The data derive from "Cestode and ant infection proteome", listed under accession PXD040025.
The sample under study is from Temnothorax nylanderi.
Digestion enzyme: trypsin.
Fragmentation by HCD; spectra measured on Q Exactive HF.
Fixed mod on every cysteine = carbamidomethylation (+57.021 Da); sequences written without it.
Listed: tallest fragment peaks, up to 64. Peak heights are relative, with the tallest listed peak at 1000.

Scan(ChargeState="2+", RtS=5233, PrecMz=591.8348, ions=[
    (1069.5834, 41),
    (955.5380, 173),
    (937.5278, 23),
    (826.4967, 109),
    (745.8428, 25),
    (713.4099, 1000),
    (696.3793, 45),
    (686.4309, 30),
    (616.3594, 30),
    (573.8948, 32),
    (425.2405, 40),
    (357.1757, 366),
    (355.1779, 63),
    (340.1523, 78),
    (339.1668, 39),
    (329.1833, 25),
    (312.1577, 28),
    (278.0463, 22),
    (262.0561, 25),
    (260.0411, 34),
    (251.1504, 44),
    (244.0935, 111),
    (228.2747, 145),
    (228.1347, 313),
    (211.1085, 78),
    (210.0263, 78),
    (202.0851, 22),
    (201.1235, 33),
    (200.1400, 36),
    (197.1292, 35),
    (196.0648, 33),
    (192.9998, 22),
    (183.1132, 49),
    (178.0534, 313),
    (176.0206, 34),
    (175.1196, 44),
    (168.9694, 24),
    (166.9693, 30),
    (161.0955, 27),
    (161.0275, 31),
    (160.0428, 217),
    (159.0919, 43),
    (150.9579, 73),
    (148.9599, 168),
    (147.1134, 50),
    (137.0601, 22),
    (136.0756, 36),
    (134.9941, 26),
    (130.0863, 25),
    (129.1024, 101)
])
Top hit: LNEIPAWIAR
Assignment confidence: 99%
Precursor mass error: -0.5 ppm
Intensity explained: 58%
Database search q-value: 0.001
Residues the ladder does not order: A6-A9
Explained peaks: {"y(1)": 175.12, "y(5)": 616.36, "y(6)": 713.41, "y(7)": 826.50, "y(8)": 955.54, "y(9)": 1069.58, "b(2)": 228.13, "b(3)": 357.18, "y(6)-NH3": 696.38, "b(2)-NH3": 211.11, "b(3)-H2O": 339.17, "b(3)-NH3": 340.15, "a(2)": 200.14, "a(3)": 329.18, "int. NE": 244.09, "int. PAW": 355.18, "imm(W)": 159.09}